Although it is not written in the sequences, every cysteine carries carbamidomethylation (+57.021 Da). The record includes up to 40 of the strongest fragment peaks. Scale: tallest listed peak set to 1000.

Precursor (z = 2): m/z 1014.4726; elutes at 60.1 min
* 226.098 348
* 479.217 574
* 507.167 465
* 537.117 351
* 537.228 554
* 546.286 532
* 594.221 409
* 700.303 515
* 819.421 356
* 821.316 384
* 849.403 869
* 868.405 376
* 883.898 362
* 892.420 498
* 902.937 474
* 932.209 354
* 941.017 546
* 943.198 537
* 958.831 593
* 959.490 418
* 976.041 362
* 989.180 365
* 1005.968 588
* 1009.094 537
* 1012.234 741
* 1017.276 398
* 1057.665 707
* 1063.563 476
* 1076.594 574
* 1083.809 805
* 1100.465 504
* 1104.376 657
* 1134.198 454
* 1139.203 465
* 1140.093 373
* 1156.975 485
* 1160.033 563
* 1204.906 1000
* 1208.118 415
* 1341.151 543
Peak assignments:
849.40,y7+
892.42,y15++
883.90,y15-NH3++
1005.97,prec-NH3++
Putative peptide: MLSEFDNLQTNMANLMR - tentative, 60%

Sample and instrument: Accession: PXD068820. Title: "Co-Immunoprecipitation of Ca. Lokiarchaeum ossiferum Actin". This sample is of Candidatus Lokiarchaeum ossiferum origin. Proteolysis: trypsin. Instrument: timsTOF HT.